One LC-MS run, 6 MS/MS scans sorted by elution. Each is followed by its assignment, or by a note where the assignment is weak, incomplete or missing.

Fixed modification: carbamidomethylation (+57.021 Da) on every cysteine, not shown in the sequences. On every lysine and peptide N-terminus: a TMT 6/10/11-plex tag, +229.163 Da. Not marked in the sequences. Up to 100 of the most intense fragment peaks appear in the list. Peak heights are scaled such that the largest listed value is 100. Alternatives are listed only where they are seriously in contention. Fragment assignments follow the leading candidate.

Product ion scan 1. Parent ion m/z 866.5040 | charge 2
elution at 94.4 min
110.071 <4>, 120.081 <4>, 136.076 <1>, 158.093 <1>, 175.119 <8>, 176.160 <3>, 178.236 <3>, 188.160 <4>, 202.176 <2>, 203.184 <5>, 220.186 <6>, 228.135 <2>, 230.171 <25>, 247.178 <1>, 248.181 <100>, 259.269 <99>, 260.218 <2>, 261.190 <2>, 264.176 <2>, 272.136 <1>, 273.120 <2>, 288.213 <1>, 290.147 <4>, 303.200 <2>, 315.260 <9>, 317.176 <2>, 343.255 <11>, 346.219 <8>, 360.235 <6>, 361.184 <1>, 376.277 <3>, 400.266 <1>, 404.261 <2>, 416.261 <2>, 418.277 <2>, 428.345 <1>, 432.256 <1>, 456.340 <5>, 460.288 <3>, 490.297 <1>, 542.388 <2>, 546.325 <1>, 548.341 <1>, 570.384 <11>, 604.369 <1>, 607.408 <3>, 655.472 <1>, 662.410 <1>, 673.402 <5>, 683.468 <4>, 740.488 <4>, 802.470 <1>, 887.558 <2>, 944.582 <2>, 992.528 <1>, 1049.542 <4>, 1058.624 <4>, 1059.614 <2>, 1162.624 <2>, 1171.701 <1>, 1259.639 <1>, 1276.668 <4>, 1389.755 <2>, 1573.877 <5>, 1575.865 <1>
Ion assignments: 175.119 = y1; 290.147 = y2; 361.184 = y3; 992.528 = y9; 1049.542 = y10; 1162.624 = y11; 1276.668 = y12; 1389.755 = y13; 343.255 = b1; 456.340 = b2; 570.384 = b3; 683.468 = b4; 740.488 = b5; 887.558 = b6; 944.582 = b7; 1058.624 = b8; 1171.701 = b9; 158.093 = y1-NH3; 272.136 = y2-H2O; 273.120 = y2-NH3; 1259.639 = y12-NH3; 315.260 = a1; 428.345 = a2; 542.388 = a3; 655.472 = a4; 120.081 = imm. F; 230.171 = whole tag
Likeliest peptide: LINIGFGNIISAN[Deamidated]R
Reliability: firm, 98%
Protein: Extracellular matrix regulatory protein A (remA, Q7WY72) | Observed mass: 1730.993 Da

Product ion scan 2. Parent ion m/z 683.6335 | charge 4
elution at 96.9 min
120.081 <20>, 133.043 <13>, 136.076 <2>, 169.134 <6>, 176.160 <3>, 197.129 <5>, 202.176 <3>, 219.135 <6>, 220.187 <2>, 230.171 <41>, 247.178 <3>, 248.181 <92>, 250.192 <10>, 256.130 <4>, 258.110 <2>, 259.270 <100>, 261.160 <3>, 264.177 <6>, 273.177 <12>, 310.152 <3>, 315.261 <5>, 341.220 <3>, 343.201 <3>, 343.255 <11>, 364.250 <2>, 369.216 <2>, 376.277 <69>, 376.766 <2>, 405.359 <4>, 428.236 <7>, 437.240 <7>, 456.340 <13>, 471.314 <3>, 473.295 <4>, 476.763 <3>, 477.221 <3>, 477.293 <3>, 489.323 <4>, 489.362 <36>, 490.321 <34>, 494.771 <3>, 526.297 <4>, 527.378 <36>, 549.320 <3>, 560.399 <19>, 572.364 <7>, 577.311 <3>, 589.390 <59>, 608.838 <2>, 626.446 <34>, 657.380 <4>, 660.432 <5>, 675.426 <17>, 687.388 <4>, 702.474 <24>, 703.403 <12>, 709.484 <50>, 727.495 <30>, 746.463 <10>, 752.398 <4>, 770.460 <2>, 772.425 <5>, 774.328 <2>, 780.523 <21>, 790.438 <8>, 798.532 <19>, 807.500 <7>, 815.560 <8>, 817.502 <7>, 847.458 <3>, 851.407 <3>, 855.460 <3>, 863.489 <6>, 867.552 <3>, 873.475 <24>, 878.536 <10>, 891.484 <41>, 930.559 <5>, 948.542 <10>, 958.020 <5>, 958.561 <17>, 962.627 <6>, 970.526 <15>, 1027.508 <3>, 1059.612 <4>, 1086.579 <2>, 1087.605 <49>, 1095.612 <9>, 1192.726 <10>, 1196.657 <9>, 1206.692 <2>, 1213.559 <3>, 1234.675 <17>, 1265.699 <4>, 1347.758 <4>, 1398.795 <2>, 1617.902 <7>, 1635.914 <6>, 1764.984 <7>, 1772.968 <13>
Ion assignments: 376.277 = y1; 489.362 = y2; 560.399 = y3; 675.426 = y4; 746.463 = y5; 817.502 = y6; 948.542 = y7; 1095.612 = y8; 1196.657 = y9; 1772.968 = y15; 343.255 = b1; 456.340 = b2; 527.378 = b3; 626.446 = b4; 727.495 = b5; 798.532 = b6; 958.561 = b7; 1635.914 = b14; 709.484 = b5-H2O; 780.523 = b6-H2O; 1617.902 = b14-H2O; 1764.984 = b15-H2O; 315.261 = a1; 256.130 = int(PTG); 258.110 = int(AAD); 310.152 = int(AHT); 343.201 = int(AVTA); 369.216 = int(PTGI); 577.311 = int(PTGIAH); 120.081 = imm. F; 133.043 = imm. C(cam); 230.171 = whole tag
Likeliest peptide: ILAVTACPTGIAHTFMAADALK isolated at M+1
Reliability: firm, 99%
Protein: PTS system fructose-specific EIIABC component (fruA, P71012) | Observed mass: 2730.505 Da (M+1 peak)

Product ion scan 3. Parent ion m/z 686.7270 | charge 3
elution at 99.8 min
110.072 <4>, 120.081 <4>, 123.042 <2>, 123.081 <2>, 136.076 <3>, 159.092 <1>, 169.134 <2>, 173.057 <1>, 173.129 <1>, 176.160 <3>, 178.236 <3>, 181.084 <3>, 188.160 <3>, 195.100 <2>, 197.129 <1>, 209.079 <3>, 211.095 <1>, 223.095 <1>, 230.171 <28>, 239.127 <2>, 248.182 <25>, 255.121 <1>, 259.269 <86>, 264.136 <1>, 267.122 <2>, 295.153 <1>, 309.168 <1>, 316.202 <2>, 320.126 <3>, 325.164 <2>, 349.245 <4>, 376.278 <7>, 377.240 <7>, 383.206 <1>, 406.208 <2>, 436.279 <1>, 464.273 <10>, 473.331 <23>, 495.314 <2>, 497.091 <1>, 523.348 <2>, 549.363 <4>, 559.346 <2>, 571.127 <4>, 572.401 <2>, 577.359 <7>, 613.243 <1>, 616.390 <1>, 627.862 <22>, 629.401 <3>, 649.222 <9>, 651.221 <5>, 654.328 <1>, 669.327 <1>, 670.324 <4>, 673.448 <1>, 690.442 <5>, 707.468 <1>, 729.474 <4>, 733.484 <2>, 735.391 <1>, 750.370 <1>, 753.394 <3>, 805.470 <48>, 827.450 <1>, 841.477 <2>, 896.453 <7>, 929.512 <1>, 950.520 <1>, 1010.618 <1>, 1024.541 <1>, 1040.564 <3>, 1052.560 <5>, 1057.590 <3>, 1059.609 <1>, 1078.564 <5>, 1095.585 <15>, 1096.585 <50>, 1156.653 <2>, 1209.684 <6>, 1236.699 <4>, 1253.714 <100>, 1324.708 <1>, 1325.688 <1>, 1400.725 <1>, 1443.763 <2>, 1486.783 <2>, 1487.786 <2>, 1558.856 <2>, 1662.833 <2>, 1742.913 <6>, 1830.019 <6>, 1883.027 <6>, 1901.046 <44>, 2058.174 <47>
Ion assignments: none made
Likeliest peptide: no peptide assigned
Observed mass: 2057.159 Da

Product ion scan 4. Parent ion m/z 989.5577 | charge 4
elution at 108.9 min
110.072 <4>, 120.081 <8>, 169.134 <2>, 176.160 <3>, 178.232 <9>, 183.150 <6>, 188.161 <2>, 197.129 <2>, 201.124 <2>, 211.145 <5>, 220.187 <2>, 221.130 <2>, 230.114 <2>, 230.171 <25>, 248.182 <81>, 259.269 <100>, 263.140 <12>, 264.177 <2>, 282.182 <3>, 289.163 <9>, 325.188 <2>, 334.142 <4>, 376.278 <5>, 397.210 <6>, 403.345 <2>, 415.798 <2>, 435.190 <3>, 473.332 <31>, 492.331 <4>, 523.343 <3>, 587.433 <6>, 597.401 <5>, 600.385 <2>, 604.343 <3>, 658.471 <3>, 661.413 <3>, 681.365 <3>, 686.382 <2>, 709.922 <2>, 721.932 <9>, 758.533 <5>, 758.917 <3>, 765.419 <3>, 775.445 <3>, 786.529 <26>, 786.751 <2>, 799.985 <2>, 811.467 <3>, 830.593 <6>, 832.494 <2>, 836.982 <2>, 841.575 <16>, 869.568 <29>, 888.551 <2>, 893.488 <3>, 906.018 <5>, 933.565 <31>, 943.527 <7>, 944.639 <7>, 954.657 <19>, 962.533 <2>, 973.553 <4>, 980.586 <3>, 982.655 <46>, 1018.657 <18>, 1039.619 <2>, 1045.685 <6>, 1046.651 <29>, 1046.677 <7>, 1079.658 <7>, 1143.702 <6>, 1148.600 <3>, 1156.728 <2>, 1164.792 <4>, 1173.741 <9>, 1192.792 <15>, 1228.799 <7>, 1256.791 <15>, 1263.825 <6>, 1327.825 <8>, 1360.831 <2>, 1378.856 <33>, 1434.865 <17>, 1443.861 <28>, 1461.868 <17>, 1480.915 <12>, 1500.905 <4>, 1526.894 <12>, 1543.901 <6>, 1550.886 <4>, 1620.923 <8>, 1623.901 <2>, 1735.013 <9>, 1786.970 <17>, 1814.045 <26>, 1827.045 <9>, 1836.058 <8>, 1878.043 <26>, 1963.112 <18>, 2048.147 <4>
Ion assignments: 376.278 = y1; 473.332 = y2; 830.593 = y3; 415.798 = y3(2+); 944.639 = y4; 1045.685 = y5; 523.343 = y5(2+); 1173.741 = y6; 1434.865 = y8; 775.445 = y9(2+); 1620.923 = y10; 1963.112 = y14; 587.433 = b1; 658.471 = b2; 786.529 = b3; 933.565 = b4; 1046.651 = b5; 1143.702 = b6; 1256.791 = b7; 1327.825 = b8; 721.932 = b9(2+); 1543.901 = b10; 1156.728 = y6-NH3; 973.553 = y14-NH3(2+); 869.568 = b4-CH4SO; 982.655 = b5-CH4SO; 1192.792 = b7-CH4SO; 1263.825 = b8-CH4SO; 1378.856 = b9-CH4SO; 836.982 = b11-H2O(2+); 758.533 = a3; 1018.657 = a5; 1228.799 = a7; 230.114 = int(GAT); 282.182 = int(PLA); 334.142 = int(FAD); 397.210 = int(PLAD); 435.190 = int(ADTF); 120.081 = imm. F; 230.171 = whole tag
Likeliest peptide: KAQM[Oxidation]LPLADTFADIGATIADNFQTNKPK isolated at M+3
Reliability: firm, 99%
Protein: Phosphopentomutase (drm, P46353) | Observed mass: 3954.202 Da (M+3 peak)

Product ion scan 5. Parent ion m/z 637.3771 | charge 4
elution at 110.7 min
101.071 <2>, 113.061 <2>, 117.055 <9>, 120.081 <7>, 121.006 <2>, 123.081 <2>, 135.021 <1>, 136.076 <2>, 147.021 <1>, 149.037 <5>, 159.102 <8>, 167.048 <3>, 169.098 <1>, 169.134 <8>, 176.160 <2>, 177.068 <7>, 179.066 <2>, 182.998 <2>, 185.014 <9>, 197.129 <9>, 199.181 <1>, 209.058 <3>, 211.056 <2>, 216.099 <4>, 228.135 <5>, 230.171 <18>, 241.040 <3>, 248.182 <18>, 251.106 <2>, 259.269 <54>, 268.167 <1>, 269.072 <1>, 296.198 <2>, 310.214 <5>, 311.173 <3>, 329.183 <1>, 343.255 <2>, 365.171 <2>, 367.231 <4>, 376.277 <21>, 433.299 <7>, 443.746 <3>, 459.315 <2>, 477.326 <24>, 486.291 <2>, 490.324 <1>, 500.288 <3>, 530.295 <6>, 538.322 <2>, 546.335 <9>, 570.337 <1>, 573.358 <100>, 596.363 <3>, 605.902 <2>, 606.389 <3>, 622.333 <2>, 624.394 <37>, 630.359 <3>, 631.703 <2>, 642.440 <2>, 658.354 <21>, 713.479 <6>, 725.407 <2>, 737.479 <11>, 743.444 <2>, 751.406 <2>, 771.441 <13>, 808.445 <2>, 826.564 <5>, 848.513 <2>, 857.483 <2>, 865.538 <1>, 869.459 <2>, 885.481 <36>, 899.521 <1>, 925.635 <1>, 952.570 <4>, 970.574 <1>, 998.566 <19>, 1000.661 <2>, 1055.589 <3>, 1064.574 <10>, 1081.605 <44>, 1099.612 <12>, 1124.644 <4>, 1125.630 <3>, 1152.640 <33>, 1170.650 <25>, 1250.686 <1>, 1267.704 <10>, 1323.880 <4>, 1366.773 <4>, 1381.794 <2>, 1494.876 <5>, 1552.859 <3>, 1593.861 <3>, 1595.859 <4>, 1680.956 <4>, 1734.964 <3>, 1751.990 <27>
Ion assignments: 376.277 = y1; 477.326 = y2; 624.394 = y3; 737.479 = y4; 865.538 = y5; 952.570 = y6; 367.231 = b1; 530.295 = b2; 658.354 = b3; 771.441 = b4; 885.481 = b5; 998.566 = b6; 1099.612 = b7; 1170.650 = b8; 1267.704 = b9; 1366.773 = b10; 459.315 = y2-H2O; 606.389 = y3-H2O; 848.513 = y5-NH3; 1081.605 = b7-H2O; 1152.640 = b8-H2O; 1250.686 = b9-NH3; 630.359 = a3; 743.444 = a4; 857.483 = a5; 970.574 = a6; 169.098 = int(AP); 169.134 = int(PV-CO); 197.129 = int(PV); 216.099 = int(SQ); 228.135 = int(LN); 268.167 = int(APV); 310.214 = int(PVL); 311.173 = int(NLT-H2O); 329.183 = int(NLT); 101.071 = imm. Q; 120.081 = imm. F; 136.076 = imm. Y; 230.171 = whole tag
Likeliest peptide: HYQLNLTAPVLLSQLFTK isolated at M+2
Reliability: firm, 99%
Protein: Benzil reductase ((S)-benzoin forming) (yueD, O32099) | Observed mass: 2545.479 Da (M+2 peak)

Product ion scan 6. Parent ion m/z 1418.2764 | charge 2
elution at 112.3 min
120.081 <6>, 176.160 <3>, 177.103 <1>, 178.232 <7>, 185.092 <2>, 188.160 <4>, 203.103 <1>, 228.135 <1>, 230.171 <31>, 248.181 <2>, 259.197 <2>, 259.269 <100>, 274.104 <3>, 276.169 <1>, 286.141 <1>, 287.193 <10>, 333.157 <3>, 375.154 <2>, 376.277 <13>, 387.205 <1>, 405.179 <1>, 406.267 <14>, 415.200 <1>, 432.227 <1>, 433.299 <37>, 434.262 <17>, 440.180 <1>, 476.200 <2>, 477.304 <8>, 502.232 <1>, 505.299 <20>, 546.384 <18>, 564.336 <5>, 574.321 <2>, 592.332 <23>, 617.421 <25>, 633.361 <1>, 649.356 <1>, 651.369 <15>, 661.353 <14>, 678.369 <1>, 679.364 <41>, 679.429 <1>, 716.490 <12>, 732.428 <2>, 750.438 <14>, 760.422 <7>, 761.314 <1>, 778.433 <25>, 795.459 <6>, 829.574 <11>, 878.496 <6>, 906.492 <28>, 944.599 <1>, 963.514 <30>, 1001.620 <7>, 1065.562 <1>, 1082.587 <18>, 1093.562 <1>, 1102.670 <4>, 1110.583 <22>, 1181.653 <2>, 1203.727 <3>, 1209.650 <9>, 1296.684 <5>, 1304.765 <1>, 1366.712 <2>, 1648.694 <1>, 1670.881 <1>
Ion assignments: 376.277 = y1; 433.299 = y2; 546.384 = y3; 617.421 = y4; 716.490 = y5; 829.574 = y6; 944.599 = y7; 1001.620 = y8; 1102.670 = y9; 1203.727 = y10; 1304.765 = y11; 287.193 = b1; 434.262 = b2; 505.299 = b3; 592.332 = b4; 679.364 = b5; 778.433 = b6; 906.492 = b7; 963.514 = b8; 1110.583 = b9; 1209.650 = b10; 1296.684 = b11; 574.321 = b4-H2O; 661.353 = b5-H2O; 760.422 = b6-H2O; 1093.562 = b9-NH3; 259.197 = a1; 406.267 = a2; 477.304 = a3; 564.336 = a4; 651.369 = a5; 750.438 = a6; 878.496 = a7; 1082.587 = a9; 1181.653 = a10; 185.092 = int(TT-H2O); 203.103 = int(TT); 228.135 = int(VQ); 274.104 = int(TGD); 286.141 = int(GDI); 333.157 = int(QGF); 375.154 = int(TTGD); 432.227 = int(VQGF); 120.081 = imm. F; 230.171 = whole tag
Likeliest peptide: GFASSVQGFVSSFTTTGDIVAIGK isolated at M+1
Reliability: firm, 99%
Protein: Putative adenine deaminase YerA (yerA, O34909) | Observed mass: 2834.538 Da (M+1 peak)

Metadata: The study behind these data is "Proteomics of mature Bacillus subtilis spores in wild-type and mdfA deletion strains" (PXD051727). Derived from Bacillus subtilis PY79. Spores lysed in 8 M urea, reduced with TCEP, alkylated with chloroacetamide, digested with LysC and trypsin, C18 desalted, TMT10plex labelled, high-pH reversed-phase fractionated into 8 fractions; nano-UPLC C18 with Orbitrap Fusion Lumos HCD data-dependent acquisition. The sample: strain: PY79; material: mature spores; extract: high pH reversed-phase peptide fraction; fraction: 8. Digestion: trypsin.